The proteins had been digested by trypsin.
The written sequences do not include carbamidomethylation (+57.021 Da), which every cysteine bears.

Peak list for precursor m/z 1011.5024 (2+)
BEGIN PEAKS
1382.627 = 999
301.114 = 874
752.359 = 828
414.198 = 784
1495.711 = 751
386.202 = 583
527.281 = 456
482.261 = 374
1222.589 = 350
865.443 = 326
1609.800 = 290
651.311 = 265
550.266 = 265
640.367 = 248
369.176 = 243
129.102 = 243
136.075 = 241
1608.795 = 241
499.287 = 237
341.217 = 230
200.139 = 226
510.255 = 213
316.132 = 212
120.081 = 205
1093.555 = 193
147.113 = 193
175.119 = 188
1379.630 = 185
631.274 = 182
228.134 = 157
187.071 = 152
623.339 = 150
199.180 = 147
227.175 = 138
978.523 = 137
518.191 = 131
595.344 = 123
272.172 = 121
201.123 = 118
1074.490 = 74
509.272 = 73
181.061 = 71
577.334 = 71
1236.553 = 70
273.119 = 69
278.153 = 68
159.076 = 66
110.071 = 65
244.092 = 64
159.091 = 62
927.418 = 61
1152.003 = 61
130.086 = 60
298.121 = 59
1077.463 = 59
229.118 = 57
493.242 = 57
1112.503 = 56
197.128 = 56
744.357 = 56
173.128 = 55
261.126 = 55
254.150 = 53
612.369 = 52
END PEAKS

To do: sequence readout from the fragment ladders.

The precursor at m/z 1011.5024, charge 2+, has a neutral mass of 2020.990 Da.

y ladder (C-terminus first), start = water + proton (19.018):
y1 147.113: +128.095 = K
y2 278.153: +131.040 = M
y? 493.242: +215.089 = a gap that may be N + T, or Q + S (this step gives no order)
y? 550.266: +57.024 = G
y? 651.311: +101.045 = T
y? 752.359: +101.048 = T
y? 865.443: +113.084 = L/I
y? 978.523: +113.080 = L/I
y? 1093.555: +115.032 = D
y? 1222.589: +129.034 = E
y? 1382.627: +160.038 = C(+57.02)
y? 1495.711: +113.084 = L/I
y? 1608.795: +113.084 = L/I
Delta mass, final y ion to intact peptide (MH+): 413.20 = a gap of unknown composition

From a start of one proton (1.007), the b ions read from the N-terminal end:
b? 187.071: +186.064 = a gap that may be W, or A + D, or E + G (this step gives no order)
b? 301.114: +114.043 = N
b? 414.198: +113.084 = L/I
b? 527.281: +113.083 = L/I
b? 640.367: +113.086 = L/I

That gives [gap 186.064]NLLLCEDLLTTG[gap 215.089]MK; these steps do not settle the rest. Each L may be isoleucine.

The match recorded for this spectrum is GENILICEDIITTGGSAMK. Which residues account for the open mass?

Gap 186.064 -> GE (186.064)
Gap 215.089 -> GSA (215.091)
Its calculated mass is 2020.981 Da, and the precursor gives 2020.990.

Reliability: confident, 99%
Assigned peaks:
| m/z | ion |
|---|---|
| 147.113 | y1 |
| 278.153 | y2 |
| 493.242 | y5 |
| 550.266 | y6 |
| 651.311 | y7 |
| 752.359 | y8 |
| 865.443 | y9 |
| 978.523 | y10 |
| 1093.555 | y11 |
| 1222.589 | y12 |
| 1382.627 | y13 |
| 1495.711 | y14 |
| 1608.795 | y15 |
| 187.071 | b2 |
| 301.114 | b3 |
| 414.198 | b4 |
| 527.281 | b5 |
| 640.367 | b6 |
| 129.102 | y1-H2O |
| 130.086 | y1-NH3 |
| 261.126 | y2-NH3 |
| 509.272 | b5-H2O |
| 510.255 | b5-NH3 |
| 623.339 | b6-NH3 |
| 159.076 | a2 |
| 273.119 | a3 |
| 386.202 | a4 |
| 499.287 | a5 |
| 612.369 | a6 |
| 199.180 | int IL-CO |
| 200.139 | int NI-CO |
| 201.123 | int DI-CO |
| 227.175 | int IL |
| 228.134 | int NI |
| 229.118 | int DI |
| 244.092 | int EN |
| 341.217 | int NIL |
| 518.191 | int ICED |
| 1609.800 | y15+i |